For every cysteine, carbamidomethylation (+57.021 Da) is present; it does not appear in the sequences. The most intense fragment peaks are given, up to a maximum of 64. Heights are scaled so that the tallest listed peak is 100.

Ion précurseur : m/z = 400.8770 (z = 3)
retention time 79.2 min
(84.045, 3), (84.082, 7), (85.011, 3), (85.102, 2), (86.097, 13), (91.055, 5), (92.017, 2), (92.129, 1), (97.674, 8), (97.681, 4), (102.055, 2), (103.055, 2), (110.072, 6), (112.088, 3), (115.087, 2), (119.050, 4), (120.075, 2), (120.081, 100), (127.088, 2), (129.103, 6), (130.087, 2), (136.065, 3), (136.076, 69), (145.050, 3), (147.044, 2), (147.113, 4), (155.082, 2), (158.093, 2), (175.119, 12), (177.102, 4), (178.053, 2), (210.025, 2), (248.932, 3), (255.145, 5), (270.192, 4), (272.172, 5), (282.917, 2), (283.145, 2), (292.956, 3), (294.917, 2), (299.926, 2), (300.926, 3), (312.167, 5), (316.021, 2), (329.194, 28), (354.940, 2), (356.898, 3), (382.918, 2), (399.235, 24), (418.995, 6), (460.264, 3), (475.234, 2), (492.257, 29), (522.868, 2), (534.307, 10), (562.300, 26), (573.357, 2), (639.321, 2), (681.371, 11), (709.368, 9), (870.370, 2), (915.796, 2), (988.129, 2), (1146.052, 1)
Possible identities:
1. RLEYFYGPR, probability 0.99
PTMs: none | Formula: C57H81N15O14 | Calculated monoisotopic mass: 1199.6087 Da | Matched intensity: 76% | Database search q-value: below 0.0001 | Protein: Uncharacterized protein (LtaPh_3658400, A0A640L1K6) | Species: Leishmania tarentolae | Precursor neutral mass: 1199.609 Da | Order not shown by the fragments: R1-L2
Annotation: 84.045 immonium E-H2O, 86.097 immonium L/I, 102.055 immonium E, 112.088 immonium R-NH3, 120.081 immonium F, 127.088 b2-NH3++, 136.076 immonium Y, 155.082 int GP, 158.093 y1-NH3, 175.119 y1, 255.145 y2-NH3, 270.192 b2, 272.172 y2, 312.167 y3-NH3, 329.194 y3, 399.235 b3, 475.234 y4-NH3, 492.257 y4, 534.307 a4, 562.300 b4, 639.321 y5, 681.371 a5, 709.368 b5

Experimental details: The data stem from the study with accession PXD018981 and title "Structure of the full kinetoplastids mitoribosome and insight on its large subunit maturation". The study covers Leishmania tarentolae and Trypanosoma cruzi cruzi. Peptides were generated by digestion with trypsin. Which instrument and fragmentation? Q Exactive and HCD.